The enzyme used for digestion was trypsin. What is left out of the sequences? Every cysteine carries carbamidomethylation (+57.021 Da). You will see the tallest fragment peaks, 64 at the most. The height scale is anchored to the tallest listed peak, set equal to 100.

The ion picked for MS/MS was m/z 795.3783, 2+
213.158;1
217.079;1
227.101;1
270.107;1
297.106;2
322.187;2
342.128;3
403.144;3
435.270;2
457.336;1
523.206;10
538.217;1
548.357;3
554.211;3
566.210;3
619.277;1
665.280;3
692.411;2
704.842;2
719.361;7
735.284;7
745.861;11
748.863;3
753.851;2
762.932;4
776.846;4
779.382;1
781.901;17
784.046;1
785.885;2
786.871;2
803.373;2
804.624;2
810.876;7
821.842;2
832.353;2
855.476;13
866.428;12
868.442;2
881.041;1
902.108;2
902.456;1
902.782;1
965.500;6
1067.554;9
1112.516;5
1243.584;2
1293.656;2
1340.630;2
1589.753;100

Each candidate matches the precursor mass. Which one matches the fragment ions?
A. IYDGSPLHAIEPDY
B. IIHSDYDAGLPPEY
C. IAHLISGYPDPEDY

C

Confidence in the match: 99%
Fragment ions: 1589.753 p; 855.476 b8; 523.206 y4; 1067.554 b10; 735.284 y6; 548.357 b5; 435.270 b4; 786.871 p-NH3(2+); 692.411 b7; 1293.656 b12; 322.187 b3; 297.106 y2; 704.842 b13(2+)